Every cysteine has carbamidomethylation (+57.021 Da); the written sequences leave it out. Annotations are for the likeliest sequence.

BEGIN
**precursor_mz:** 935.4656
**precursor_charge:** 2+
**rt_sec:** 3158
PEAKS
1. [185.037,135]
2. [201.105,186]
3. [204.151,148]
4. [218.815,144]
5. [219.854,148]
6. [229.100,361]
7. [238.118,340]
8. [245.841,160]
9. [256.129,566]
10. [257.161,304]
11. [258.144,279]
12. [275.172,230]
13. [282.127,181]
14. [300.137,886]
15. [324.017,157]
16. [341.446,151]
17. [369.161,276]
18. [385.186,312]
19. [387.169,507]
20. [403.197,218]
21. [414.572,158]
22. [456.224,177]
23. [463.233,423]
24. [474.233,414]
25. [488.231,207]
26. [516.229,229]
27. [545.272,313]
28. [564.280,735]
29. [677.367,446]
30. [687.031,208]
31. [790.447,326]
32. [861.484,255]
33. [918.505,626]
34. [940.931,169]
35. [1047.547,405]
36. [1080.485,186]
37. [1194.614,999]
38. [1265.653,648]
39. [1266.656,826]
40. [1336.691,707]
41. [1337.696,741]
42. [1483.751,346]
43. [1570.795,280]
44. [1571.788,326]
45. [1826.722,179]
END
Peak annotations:
201.105 a_2
229.100 b_2
238.118 PAS-H2O internal
256.129 PAS internal
257.161 y_2-H2O
258.144 y_2-NH3
275.172 y_2
282.127 b_3-H2O
300.137 b_3
369.161 b_4-H2O
387.169 b_4
403.197 PASF internal
463.233 y_4
474.233 PASFA internal
516.229 b_5-H2O
545.272 PASFAA internal
564.280 y_5
677.367 y_6
790.447 y_7
861.484 y_8
918.505 y_9
1047.547 y_10
1080.485 b_11
1194.614 y_11
1265.653 y_12
1266.656 y_12 isotope
1336.691 y_13
1337.696 y_13 isotope
1483.751 y_14
1570.795 y_15
1571.788 y_15 isotope
Likeliest peptide: MPASFAAFEGALLTGMQK
Probability correct: 0.99
Modified residues: none | Formula: C84H132N20O24S2 | Calculated monoisotopic mass: 1868.9165 Da | Precursor error: +0.1 ppm | Intensity explained: 85% | Backbone bonds with an ion: 14 of 17 | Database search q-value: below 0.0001 | From protein: Exocyst complex component SEC5 (CTHT_0033650, G0S5U5) | Protein positions: 681-698 | Protein's organism: Chaetomium thermophilum | Observed mass: 1868.917 Da | Order not shown by the fragments: M1-P2, G15-M16, Q17-K18

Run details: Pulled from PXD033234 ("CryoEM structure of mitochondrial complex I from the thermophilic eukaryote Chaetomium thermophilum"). In terms of species, the sample is from Thermochaetoides thermophila. Experimental condition: material: purified mitochondrial complex I. The proteins had been digested by trypsin. The fragmentation method was HCD, and the measurements were made on Orbitrap Fusion Lumos.